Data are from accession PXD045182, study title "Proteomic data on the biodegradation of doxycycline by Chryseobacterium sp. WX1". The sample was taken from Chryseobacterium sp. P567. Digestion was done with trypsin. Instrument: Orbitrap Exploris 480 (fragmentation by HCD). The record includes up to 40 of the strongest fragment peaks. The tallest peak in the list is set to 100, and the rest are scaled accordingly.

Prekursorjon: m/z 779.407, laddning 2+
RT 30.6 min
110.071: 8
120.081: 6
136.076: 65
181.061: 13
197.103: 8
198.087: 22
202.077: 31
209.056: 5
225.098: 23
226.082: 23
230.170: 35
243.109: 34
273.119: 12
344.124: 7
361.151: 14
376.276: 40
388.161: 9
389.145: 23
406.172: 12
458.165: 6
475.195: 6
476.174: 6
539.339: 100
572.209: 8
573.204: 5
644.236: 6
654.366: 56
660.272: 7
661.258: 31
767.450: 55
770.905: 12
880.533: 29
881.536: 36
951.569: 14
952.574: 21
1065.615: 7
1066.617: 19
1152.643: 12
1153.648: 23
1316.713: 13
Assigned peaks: y1 = 376.276, y2 = 539.339, y3 = 654.366, y4 = 767.450, y5 = 880.533, y6 = 951.569, y7 = 1065.615, y8 = 1152.643, b2 = 243.109, b3 = 406.172, b2-H2O = 225.098, b2-NH3 = 226.082, b3-H2O = 388.161, b3-NH3 = 389.145, b4-H2O = 475.195, b4-NH3 = 476.174, b6-H2O = 660.272, b6-NH3 = 661.258, int SNA = 273.119, imm Y = 136.076, tag ion = 230.170
Leading candidate: QNYSNALLDYK[TMT6plex]
Probability: 99%
Chemical formula: C67[13C]4H109N16[15N]O22 | Matched intensity: 70% | Observed mass: 1556.799 Da | Order not fixed by the main ion series: Q1-N2